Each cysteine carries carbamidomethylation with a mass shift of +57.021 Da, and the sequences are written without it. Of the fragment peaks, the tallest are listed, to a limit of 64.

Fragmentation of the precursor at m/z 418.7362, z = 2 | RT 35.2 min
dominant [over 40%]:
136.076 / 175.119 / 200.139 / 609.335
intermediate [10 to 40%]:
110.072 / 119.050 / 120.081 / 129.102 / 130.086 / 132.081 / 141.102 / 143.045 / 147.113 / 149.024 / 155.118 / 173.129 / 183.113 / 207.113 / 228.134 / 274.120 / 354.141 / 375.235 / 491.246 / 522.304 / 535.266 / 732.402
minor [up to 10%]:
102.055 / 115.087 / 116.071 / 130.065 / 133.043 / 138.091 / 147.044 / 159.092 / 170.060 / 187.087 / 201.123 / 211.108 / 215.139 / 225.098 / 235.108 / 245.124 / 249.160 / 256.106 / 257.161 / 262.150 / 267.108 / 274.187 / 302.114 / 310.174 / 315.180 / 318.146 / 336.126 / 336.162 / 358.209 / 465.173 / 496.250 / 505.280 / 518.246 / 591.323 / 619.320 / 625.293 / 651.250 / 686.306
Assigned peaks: immonium F 120.081; y1 175.119; a2 200.139; b2-NH3 211.108; b2 228.134; y2-NH3 257.161; y2 274.187; y3-NH3 358.209; y3 375.235; y4-NH3 505.280; y4 522.304; y5-H2O 591.323; y5 609.335
Interpretation: NLSFTVR (confident)
Modifications: none; Elemental formula: C37H61N11O11; Error: +3.2 ppm; Cleavages seen: 5 of 6; Measured neutral mass: 835.458 Da

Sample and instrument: The sample: organism: Treponema pedis; material: cell pellet. The sample was digested using trypsin. The instrument was Q Exactive.